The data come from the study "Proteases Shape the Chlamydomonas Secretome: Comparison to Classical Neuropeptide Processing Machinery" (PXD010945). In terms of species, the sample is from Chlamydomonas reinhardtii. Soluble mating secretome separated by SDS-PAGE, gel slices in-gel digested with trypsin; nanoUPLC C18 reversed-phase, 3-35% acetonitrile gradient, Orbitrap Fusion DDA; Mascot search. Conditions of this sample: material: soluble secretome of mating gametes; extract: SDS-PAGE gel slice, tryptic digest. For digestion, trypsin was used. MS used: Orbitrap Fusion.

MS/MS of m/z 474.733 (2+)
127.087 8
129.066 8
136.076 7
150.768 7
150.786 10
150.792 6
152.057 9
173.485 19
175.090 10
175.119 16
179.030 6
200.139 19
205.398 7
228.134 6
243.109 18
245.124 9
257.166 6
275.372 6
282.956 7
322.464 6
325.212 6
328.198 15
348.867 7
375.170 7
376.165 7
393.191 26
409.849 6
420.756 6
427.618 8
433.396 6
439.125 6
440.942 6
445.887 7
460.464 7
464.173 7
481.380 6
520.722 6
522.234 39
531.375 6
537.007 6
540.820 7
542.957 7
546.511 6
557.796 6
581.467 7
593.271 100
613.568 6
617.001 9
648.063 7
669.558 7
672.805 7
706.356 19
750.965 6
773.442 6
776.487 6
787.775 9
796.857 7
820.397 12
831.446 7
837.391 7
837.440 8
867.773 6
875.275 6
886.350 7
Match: GANLAEMSR (confident)
Molecular formula: C37H65N13O14S | Theoretical neutral mass: 947.4495 Da | Cleavages seen: 6 of 8 | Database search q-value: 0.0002 | From protein: pyruvate, phosphate dikinase (CHLRE_17g734548v5, A0A2K3CR97) | Organism: Chlamydomonas reinhardtii | Measured neutral mass: 947.451 Da | Residues whose order the peaks leave open: G1-A2, M7-S8
What each peak is: b2 129.066, y1 175.119, b3 243.109, y2-NH3 245.124, y3-NH3 376.165, y3 393.191, y4 522.234, y5 593.271, y6 706.356, y7 820.397